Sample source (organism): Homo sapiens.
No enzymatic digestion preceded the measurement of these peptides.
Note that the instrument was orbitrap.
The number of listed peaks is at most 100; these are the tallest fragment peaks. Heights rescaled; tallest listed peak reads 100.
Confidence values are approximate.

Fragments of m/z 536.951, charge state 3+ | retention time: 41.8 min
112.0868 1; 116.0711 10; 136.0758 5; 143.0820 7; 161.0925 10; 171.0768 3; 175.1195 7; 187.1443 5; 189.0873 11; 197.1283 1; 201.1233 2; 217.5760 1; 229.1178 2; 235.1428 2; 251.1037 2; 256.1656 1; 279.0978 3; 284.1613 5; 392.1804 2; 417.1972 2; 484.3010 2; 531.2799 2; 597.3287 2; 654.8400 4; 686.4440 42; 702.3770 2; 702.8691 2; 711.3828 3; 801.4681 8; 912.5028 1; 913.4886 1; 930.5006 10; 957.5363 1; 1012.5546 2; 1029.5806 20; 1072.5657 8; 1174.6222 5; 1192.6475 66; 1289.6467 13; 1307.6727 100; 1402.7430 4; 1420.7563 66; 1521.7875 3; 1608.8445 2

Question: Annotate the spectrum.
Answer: 1307.6727 y(11); 1192.6475 y(10); 1420.7563 y(12); 686.4440 y(6); 1029.5806 y(9); 189.0873 b(2); 161.0925 a(2); 801.4681 y(7); 175.1195 y(1); 1174.6222 y(10)-H2O; 284.1613 b(3)-H2O; 136.0758 imm(Y); 1402.7430 y(12)-H2O; 171.0768 b(2)-H2O; 279.0978 int(DY); 229.1178 int(ID); 1012.5546 y(9)-NH3; 251.1037 int(DY-CO); 1608.8445 precursor; 201.1233 int(ID-CO); 392.1804 int(IDY); 417.1972 b(4); 531.2799 precursor-NH3^3+; 484.3010 y(4)-NH3; 913.4886 y(8)-NH3; 912.5028 y(8)-H2O; 112.0868 imm(R-NH3)

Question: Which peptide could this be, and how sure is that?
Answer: STIDYVEDGKGIRR
ID confidence: very strong

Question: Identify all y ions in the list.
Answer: y1, y6, y7, y9, y10, y11 and y12.